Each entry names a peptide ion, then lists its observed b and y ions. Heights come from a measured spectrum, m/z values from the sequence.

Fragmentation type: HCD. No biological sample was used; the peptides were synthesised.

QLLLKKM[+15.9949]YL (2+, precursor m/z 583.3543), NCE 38
132.102 / 26 <y1>,
242.150 / 100 <b2>,
295.165 / 74 <y2>,
349.699 / 6 <y5²⁺>,
355.234 / 62 <b3>,
406.241 / 11 <y6²⁺>,
436.275 / 4 <b7²⁺>,
442.201 / 34 <y3>,
517.807 / 23 <b8²⁺>,
570.296 / 81 <y4>,
596.413 / 13 <b5>,
698.391 / 89 <y5>,
811.475 / 66 <y6>,
924.559 / 53 <y7>,
1037.643 / 4 <y8>

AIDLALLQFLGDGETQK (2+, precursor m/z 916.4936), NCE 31
147.113 / 8 <y1>,
185.128 / 19 <b2>,
275.171 / 6 <y2>,
300.155 / 100 <b3>,
376.219 / 30 <y3>,
413.239 / 42 <b4>,
484.277 / 77 <b5>,
505.262 / 4 <y4>,
562.283 / 46 <y5>,
597.361 / 50 <b6>,
677.310 / 15 <y6>,
710.445 / 12 <b7>,
734.332 / 77 <y7>,
847.416 / 35 <y8>,
985.572 / 8 <b9>,
994.484 / 49 <y9>,
1122.543 / 28 <y10>,
1235.627 / 39 <y11>,
1348.711 / 22 <y12>,
1419.748 / 9 <y13>

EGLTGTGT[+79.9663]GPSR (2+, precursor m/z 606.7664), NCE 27
175.119 / 7 <y1>,
187.071 / 34 <b2>,
262.151 / 2 <y2>,
300.155 / 25 <b3>,
359.204 / 7 <y3>,
378.158 / 2 <y7²⁺>,
401.203 / 20 <b4>,
406.669 / 7 <y8²⁺>,
416.225 / 40 <y4>,
457.192 / 40 <y9²⁺>,
458.225 / 5 <b5>,
513.734 / 17 <y10²⁺>,
542.245 / 5 <y11²⁺>,
559.272 / 2 <b6>,
597.239 / 14 <y5>,
654.261 / 29 <y6>,
755.308 / 25 <y7>,
812.330 / 100 <y8>,
913.378 / 80 <y9>,
1026.462 / 3 <y10>,
1083.483 / 2 <y11>